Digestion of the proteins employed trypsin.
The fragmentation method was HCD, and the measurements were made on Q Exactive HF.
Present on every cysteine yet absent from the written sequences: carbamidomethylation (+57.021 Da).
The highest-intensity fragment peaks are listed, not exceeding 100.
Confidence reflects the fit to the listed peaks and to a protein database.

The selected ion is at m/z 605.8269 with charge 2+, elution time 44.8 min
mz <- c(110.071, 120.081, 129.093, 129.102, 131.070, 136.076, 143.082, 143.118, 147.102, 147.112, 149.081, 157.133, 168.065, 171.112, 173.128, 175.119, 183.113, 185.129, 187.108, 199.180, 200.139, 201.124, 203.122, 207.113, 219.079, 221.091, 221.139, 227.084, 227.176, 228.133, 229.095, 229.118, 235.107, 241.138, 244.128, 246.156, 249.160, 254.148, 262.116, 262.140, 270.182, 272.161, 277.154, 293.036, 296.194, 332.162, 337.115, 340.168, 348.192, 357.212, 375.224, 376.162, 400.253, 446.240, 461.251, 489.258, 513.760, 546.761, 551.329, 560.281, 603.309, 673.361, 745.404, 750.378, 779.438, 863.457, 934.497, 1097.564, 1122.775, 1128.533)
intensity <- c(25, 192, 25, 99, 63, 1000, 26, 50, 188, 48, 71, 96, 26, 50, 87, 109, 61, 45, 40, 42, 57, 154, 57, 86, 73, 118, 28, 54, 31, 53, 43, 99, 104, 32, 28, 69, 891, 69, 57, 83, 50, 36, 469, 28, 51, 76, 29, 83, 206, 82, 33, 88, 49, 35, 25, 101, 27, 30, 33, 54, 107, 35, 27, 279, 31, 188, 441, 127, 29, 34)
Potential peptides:
  IYALFNNIDK (99%)
Formula: C57H87N13O16 | Calculated monoisotopic mass: 1209.6394 Da | Bond coverage: 8 of 9 | Order not shown by the fragments: none
Labelled peaks:
ion	m/z
F immonium	120.081
y1-H2O	129.102
Y immonium	136.076
y1	147.112
int(AL-CO)	157.133
int(AL)	185.129
int(NI-CO)	200.139
int(ID-CO)	201.124
int(YA-CO)	207.113
int(NI)	228.133
int(NN)	229.095
int(ID)	229.118
int(YA)	235.107
y2-H2O	244.128
a2	249.160
int(FN)	262.116
y2	262.140
b2	277.154
b3	348.192
y3-H2O	357.212
y3	375.224
int(FNN)	376.162
int(ALFN)	446.240
y5	603.309
y6	750.378
y7	863.457
y8	934.497
y9	1097.564